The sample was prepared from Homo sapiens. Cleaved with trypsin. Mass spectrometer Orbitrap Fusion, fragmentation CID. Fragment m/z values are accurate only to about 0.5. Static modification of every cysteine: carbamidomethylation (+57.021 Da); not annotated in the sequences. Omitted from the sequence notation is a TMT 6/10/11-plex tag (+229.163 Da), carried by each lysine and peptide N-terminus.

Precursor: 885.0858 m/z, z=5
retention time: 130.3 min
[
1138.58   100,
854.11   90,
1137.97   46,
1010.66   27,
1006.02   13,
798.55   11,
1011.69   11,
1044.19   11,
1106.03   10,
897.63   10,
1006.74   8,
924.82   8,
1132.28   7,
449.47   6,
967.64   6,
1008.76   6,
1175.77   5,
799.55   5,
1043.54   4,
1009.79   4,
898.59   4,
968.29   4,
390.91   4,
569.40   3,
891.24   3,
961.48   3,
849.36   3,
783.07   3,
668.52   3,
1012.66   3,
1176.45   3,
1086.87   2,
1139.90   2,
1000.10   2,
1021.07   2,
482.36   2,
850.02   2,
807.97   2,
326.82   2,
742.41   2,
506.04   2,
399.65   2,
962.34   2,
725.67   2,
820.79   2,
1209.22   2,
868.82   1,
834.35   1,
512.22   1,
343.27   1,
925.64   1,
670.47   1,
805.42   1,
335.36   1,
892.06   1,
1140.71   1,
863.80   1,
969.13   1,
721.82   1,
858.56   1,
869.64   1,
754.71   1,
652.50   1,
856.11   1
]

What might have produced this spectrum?
1. LPETQVLPGEIDETPLSKPGHDLASMEDKTEK (secure, 99%)

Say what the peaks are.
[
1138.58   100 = ?,
854.11   90 = ?,
1137.97   46 = y25+++,
1010.66   27 = b7,
1006.02   13 = y21+++,
798.55   11 = b5,
1011.69   11 = b7 isotope,
1044.19   11 = ?,
1106.03   10 = y24+++,
897.63   10 = b6,
1006.74   8 = ?,
924.82   8 = ?,
1132.28   7 = ?,
449.47   6 = ?,
967.64   6 = y20+++,
1008.76   6 = y14++,
1175.77   5 = y26+++,
799.55   5 = b5 isotope,
1043.54   4 = ?,
1009.79   4 = ?,
898.59   4 = b6 isotope,
968.29   4 = ?,
390.91   4 = ?,
569.40   3 = b3,
891.24   3 = ?,
961.48   3 = ?,
849.36   3 = ?,
783.07   3 = ?,
668.52   3 = ?,
1012.66   3 = ?,
1176.45   3 = ?,
1086.87   2 = y23+++,
1139.90   2 = ?,
1000.10   2 = ?,
1021.07   2 = ?,
482.36   2 = ?,
850.02   2 = ?,
807.97   2 = ?,
326.82   2 = ?,
742.41   2 = ?,
506.04   2 = ?,
399.65   2 = ?,
962.34   2 = ?,
725.67   2 = ?,
820.79   2 = ?,
1209.22   2 = ?,
868.82   1 = ?,
834.35   1 = ?,
512.22   1 = ?,
343.27   1 = ?,
925.64   1 = ?,
670.47   1 = ?,
805.42   1 = ?,
335.36   1 = ?,
892.06   1 = ?,
1140.71   1 = ?,
863.80   1 = ?,
969.13   1 = ?,
721.82   1 = ?,
858.56   1 = ?,
869.64   1 = ?,
754.71   1 = ?,
652.50   1 = ?,
856.11   1 = ?
]